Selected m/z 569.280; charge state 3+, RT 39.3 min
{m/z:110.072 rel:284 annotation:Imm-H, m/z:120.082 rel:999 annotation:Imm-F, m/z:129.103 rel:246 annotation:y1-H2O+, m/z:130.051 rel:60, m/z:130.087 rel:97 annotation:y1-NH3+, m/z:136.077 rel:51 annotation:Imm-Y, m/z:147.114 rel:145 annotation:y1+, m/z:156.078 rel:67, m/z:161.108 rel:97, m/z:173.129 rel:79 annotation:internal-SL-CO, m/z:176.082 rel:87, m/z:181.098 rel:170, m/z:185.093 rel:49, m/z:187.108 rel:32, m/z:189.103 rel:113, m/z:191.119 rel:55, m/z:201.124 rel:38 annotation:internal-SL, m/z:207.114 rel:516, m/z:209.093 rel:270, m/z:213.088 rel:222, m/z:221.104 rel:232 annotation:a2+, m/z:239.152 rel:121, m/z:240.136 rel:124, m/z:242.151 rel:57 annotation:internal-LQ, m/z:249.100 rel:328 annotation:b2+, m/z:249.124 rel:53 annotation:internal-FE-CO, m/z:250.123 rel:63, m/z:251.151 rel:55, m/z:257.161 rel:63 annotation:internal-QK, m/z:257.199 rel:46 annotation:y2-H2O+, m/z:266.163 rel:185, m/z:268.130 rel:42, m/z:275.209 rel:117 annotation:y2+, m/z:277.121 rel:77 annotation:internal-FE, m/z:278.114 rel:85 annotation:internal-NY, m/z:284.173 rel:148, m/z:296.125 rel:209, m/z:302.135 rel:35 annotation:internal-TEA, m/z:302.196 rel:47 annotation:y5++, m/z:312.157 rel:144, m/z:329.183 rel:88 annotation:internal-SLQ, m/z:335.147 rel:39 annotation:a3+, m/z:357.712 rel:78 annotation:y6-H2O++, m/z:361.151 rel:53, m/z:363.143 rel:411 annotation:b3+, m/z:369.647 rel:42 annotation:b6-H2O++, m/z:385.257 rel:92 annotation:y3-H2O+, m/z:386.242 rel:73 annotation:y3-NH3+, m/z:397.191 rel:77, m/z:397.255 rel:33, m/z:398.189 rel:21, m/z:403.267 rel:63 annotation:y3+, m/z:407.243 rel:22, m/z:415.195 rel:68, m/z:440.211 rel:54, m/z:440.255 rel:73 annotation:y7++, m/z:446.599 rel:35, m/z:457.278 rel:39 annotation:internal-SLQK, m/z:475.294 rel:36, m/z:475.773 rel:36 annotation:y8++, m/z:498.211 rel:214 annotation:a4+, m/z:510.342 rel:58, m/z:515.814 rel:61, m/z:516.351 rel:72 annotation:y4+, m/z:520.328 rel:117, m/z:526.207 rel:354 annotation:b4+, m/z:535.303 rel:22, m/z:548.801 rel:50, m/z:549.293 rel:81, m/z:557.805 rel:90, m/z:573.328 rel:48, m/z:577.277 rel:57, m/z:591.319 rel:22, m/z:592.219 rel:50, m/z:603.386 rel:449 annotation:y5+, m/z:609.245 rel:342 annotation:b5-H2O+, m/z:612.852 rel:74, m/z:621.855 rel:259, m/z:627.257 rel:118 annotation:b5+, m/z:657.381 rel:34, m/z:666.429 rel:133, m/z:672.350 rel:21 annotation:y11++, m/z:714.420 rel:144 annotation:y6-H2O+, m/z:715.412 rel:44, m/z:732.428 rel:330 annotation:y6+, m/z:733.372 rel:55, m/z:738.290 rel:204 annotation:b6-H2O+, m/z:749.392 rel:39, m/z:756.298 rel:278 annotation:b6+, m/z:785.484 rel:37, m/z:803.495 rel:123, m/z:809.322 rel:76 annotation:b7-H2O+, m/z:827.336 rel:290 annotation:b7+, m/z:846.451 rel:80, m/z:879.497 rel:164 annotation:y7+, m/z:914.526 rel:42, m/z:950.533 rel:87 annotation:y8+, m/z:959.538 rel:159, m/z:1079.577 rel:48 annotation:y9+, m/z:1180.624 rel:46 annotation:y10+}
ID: (-17.03)-QHNYTEAFESLQKK
Match confidence: 0.99
Modified residues: cyclisation to pyroglutamate on the N-terminus; Intensity explained: 60%; From protein: Muskelin (MKLN1, Q9UL63); Taxon: Homo sapiens

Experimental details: The sample was obtained from Homo sapiens. For digestion, trypsin was used. Which fragmentation method? HCD.